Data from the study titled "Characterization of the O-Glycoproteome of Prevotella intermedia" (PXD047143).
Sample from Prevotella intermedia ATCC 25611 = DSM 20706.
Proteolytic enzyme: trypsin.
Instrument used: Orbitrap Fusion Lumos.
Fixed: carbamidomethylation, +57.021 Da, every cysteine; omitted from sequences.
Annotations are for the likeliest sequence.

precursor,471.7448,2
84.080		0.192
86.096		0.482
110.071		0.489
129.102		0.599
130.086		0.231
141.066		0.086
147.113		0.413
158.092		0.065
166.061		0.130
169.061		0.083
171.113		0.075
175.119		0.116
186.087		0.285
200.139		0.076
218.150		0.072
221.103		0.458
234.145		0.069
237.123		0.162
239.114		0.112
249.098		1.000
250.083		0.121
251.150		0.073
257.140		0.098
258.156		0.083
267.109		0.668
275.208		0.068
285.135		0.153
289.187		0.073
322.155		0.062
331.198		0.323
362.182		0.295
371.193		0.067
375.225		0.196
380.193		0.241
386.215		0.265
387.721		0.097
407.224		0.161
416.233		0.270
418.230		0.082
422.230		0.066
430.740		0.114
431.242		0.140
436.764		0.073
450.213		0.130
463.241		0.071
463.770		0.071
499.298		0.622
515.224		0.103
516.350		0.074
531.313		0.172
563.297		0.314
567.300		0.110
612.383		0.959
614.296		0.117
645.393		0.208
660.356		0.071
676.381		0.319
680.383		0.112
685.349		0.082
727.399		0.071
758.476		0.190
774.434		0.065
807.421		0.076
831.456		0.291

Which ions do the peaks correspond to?
Imm-L/I	86.096
Imm-H	110.071
y1-NH3	158.092
y1	175.119
a2	239.114
b2-H2O	249.098
y2-CH4SO	258.156
b2	267.109
y2	322.155
b3-H2O	362.182
y6-CH4SO++	375.225
b3	380.193
y3-CH4SO	386.215
y6++	407.224
y3	450.213
y4-CH4SO	499.298
y4	563.297
y5-CH4SO	612.383
y5	676.381

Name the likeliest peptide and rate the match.
EHLLQM[Oxidation]R
Certainty: 99%

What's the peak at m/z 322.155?
m/z 322.155 is y2: the last 2 residues (MR), charge 1+.